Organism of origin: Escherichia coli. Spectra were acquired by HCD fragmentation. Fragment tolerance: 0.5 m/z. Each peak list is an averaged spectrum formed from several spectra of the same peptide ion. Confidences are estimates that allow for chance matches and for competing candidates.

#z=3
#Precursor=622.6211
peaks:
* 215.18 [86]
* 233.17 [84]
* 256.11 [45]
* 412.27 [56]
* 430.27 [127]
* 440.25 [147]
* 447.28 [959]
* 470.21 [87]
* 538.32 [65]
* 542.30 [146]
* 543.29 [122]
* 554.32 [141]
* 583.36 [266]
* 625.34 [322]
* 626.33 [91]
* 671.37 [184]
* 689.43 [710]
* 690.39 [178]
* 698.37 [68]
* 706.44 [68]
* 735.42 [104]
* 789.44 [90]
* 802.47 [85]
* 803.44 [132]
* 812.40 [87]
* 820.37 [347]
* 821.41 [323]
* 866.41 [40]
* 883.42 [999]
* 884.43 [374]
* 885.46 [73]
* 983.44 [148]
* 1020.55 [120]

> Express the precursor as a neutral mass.
1864.841 Da = 3 × (m/z − 1.00728).

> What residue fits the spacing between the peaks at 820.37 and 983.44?
Subtraction gives 163.07, which matches the residue mass of tyrosine (Y) (163.06).

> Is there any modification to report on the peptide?
Yes - cyclisation to pyroglutamate on Q1.

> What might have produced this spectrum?
Q(pyro)FPNIDNAYMELGTNR
Match probability: 99%

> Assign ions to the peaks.
y4-NH3 430.27, y4 447.28, b4 470.21, y5-H2O 542.30, b5 583.36, y6-H2O 671.37, y6 689.43, y6 M+1 690.39, b6 698.37, b14++ 789.44, y7-H2O 802.47, y7-NH3 803.44, b7 812.40, y7 820.37, b8-NH3 866.41, b8 883.42, b8 M+1 884.43, y8 983.44

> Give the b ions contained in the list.
b4, b5, b6, b7, b8 and b14.

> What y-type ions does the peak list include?
y4, y6, y7 and y8.